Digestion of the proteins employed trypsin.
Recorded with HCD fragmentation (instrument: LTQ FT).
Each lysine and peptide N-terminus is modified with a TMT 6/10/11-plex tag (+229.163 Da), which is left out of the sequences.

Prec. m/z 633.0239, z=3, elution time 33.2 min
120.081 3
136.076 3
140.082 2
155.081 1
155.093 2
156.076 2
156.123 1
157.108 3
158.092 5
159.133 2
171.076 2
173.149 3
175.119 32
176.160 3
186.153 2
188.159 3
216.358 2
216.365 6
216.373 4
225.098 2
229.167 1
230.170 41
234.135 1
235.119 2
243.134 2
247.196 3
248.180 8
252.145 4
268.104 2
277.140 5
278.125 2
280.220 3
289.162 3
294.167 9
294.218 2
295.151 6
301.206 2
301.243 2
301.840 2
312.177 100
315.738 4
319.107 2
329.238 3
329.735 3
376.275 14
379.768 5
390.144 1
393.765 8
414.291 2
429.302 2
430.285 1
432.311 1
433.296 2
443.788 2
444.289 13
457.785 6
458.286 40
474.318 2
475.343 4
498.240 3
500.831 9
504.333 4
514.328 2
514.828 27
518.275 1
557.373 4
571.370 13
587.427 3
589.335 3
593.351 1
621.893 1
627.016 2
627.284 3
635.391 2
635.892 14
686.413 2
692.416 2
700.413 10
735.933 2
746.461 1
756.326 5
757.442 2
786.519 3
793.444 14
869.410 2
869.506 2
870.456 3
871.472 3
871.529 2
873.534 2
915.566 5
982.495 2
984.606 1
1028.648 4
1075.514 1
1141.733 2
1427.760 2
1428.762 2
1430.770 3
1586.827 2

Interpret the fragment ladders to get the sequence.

Precursor (3+) at m/z 633.0239: neutral mass 1896.050 Da.

y ladder from the C-terminus, baseline water + proton = 19.018:
y1 175.119: +156.101 = R
y2 312.177: +137.058 = H
y? 498.240: +186.063 = a gap that may be W, or A + D, or E + G (this step gives no order)
y? 627.284: +129.044 = E
y? 756.326: +129.042 = E
y? 869.410: +113.084 = L/I
y? 982.495: +113.085 = L/I
From the last y ion to the whole peptide (MH+): 914.56 = a gap that this step does not resolve

b series, N-terminal residue first, counted from a proton (1.007):
b1 587.427: +586.420 = K(+229.16) with the terminal +229.16
b3 786.519: +199.092 = a gap that may be A + Q (this step gives no order)
b4 915.566: +129.047 = tentatively E
b5 1028.648: +113.082 = L/I
b6 1141.733: +113.085 = L/I

Sequence with mass gaps: K{199.092}{129.047}LLEE{186.063}HR. L stands for leucine or isoleucine, which have the same mass.

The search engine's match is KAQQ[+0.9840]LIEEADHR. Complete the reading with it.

The gap of 199.092 is AQ, calculated 199.096.
The gap of 129.047 is Q[+0.9840], calculated 129.043.
The gap of 186.063 is AD, calculated 186.064.
Total: 1896.047 Da calculated, 1896.050 Da from the precursor.

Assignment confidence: 99%
Peak assignments: y1-H2O = 157.108 | y1-NH3 = 158.092 | y1 = 175.119 | cleaved tag = 230.170 | internal Q[+0.9840]L = 243.134 | y2-H2O = 294.167 | b1++ = 294.218 | y2-NH3 = 295.151 | y2 = 312.177 | b2++ = 329.735 | b3++ = 393.765 | b4++ = 458.286 | y4 = 498.240 | b5++ = 514.828 | b6++ = 571.370 | b1 = 587.427 | precursor-H2O+++ = 627.016 | y5 = 627.284 | b7++ = 635.892 | b8++ = 700.413 | b9++ = 735.933 | y6 = 756.326 | b3 = 786.519 | b10++ = 793.444 | y7 = 869.410 | b4 = 915.566 | y8 = 982.495 | b5 = 1028.648 | b6 = 1141.733